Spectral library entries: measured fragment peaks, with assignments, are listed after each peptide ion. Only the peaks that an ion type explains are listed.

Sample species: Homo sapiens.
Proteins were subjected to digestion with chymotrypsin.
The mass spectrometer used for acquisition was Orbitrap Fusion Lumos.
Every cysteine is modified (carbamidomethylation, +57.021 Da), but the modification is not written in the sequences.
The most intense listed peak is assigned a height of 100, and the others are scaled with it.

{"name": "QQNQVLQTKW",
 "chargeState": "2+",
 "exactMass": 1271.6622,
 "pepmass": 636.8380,
 "peak_list": [[101.072, 30, "a1"], [159.091, 14, "imm. W"], [205.097, 33, "y1"], [212.139, 16, "int TK-H2O"], [230.150, 96, "int TK"], [239.114, 19, "b2-H2O"], [240.098, 59, "b2-NH3"], [242.150, 14, "int LQ"], [243.110, 32, "int QN"], [257.125, 23, "b2"], [333.193, 68, "y2"], [340.199, 18, "int QTK-H2O"], [342.178, 17, "int NQV"], [354.141, 35, "b3-NH3"], [358.208, 16, "int QTK"], [371.167, 40, "b3"], [434.240, 55, "y3"], [481.215, 15, "b4-H2O"], [482.200, 86, "b4-NH3"], [544.286, 22, "y4-H2O"], [545.273, 31, "y4-NH3"], [562.300, 47, "y4"], [580.288, 38, "b5-H2O"], [581.270, 70, "b5-NH3"], [598.300, 13, "b5"], [627.833, 100, "precursor-H2O^2+"], [675.382, 82, "y5"], [693.372, 35, "b6-H2O"], [711.377, 11, "b6"], [774.455, 30, "y6"], [821.428, 54, "b7-H2O"], [885.485, 12, "y7-NH3"], [902.511, 12, "y7"], [922.474, 34, "b8-H2O"], [1016.555, 53, "y8"]]}
Confidence: 0.99

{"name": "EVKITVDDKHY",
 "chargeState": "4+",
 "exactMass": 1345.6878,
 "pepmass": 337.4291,
 "peak_list": [[102.055, 14, "a1"], [110.072, 83, "imm. H"], [136.076, 74, "imm. Y"], [182.081, 41, "y1"], [201.123, 27, "a2"], [281.634, 39, "y4^2+"], [319.141, 100, "y2"], [339.148, 12, "y5^2+"], [339.202, 24, "b3-H2O"], [388.681, 21, "y6^2+"], [447.233, 29, "y3"], [496.217, 15, "int DDKH"], [562.261, 17, "y4"], [677.291, 69, "y5"]]}
Confidence: 0.99

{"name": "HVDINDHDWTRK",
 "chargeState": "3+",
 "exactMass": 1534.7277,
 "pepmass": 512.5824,
 "peak_list": [[110.072, 100, "imm. H"], [112.086, 11, "imm. R-NH3"], [129.102, 62, "y1-H2O"], [209.140, 27, "a2"], [237.135, 23, "b2"], [421.721, 20, "y6^2+"], [473.707, 20, "b8^2+"], [506.584, 22, "precursor-H2O^3+"], [590.349, 23, "y4"], [592.796, 21, "y9^2+"], [650.312, 44, "y10^2+"], [694.316, 29, "b6"], [699.841, 42, "y11^2+"], [705.369, 25, "y5"]]}
Confidence: 0.99